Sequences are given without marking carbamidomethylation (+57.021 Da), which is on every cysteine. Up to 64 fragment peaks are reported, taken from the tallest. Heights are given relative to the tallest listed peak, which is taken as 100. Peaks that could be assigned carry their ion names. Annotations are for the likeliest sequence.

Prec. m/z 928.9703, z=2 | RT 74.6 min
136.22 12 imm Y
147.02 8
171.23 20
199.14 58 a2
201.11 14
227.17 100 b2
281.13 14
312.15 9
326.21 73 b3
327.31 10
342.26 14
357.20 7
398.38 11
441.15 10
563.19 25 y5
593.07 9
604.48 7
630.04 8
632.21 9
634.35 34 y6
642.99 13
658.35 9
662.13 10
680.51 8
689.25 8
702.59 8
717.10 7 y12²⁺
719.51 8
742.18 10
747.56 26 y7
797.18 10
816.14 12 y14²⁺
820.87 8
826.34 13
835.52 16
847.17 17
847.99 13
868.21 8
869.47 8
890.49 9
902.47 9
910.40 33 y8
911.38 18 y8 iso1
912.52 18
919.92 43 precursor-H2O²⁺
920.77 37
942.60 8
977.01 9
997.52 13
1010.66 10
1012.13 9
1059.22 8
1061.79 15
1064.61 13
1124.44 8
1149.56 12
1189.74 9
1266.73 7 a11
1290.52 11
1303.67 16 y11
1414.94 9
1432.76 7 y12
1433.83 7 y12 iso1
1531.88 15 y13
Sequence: ILVVEDDYYLATDTAR
Estimated probability: 99%
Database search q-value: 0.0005; Stretches of unproven order: D6-Y8, T12-R16

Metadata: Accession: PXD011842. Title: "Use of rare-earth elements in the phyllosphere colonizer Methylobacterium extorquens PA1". The material is from Methylorubrum extorquens PA1. Experimental condition: strain: PA1; material: bacterial cells; setting: in planta (Arabidopsis thaliana phyllosphere). Digestion: trypsin. Instrument and fragmentation method: Orbitrap Fusion, HCD. Low-resolution MS/MS; allow 0.5 m/z on fragment masses.